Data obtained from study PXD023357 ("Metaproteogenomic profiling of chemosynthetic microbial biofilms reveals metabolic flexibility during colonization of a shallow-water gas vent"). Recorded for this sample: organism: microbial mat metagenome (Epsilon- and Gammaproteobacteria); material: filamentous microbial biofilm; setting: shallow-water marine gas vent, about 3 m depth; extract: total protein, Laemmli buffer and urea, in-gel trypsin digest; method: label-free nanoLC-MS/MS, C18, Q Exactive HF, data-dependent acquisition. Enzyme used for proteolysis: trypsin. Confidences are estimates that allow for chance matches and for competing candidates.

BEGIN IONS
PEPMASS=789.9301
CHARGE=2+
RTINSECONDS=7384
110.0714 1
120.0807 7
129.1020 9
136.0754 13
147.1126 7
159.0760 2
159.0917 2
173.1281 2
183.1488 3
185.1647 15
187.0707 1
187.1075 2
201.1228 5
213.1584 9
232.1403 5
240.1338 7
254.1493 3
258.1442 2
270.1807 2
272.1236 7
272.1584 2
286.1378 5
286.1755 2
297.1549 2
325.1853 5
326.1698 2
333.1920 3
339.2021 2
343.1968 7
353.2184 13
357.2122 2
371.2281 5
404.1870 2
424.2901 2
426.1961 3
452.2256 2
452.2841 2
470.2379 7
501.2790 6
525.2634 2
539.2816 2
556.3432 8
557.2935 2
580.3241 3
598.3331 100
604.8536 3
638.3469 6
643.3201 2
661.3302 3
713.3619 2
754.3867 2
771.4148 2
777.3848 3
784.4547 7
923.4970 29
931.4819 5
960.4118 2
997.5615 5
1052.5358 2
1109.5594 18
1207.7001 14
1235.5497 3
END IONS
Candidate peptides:
1. VLGTVGEPIDPPAWK | 99%
Modified residues: none | Formula: C74H115N17O21 | Theoretical neutral mass: 1577.8453 Da | Bonds covered: 11 of 14 | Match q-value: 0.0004 | Residues the ladder does not order: V1-L2, P8-I9, P12-A13
Labelled peaks:
mz,ion
129.1020,y1-H2O
147.1126,y1
159.0760,internal GT
159.0917,immonium W
173.1281,internal TV-CO
185.1647,a2
187.0707,internal GE
201.1228,internal TV
213.1584,b2
240.1338,internal GTV-H2O
254.1493,internal LGT-H2O
258.1442,internal GTV
270.1807,b3
272.1584,internal LGT
286.1378,internal VGE
326.1698,internal PID
333.1920,y2
353.2184,b4-H2O
371.2281,b4
452.2256,internal PPAW
452.2841,b5-H2O
501.2790,y4
598.3331,y5
638.3469,b7-H2O
713.3619,y6
923.4970,y8
1052.5358,y9
1109.5594,y10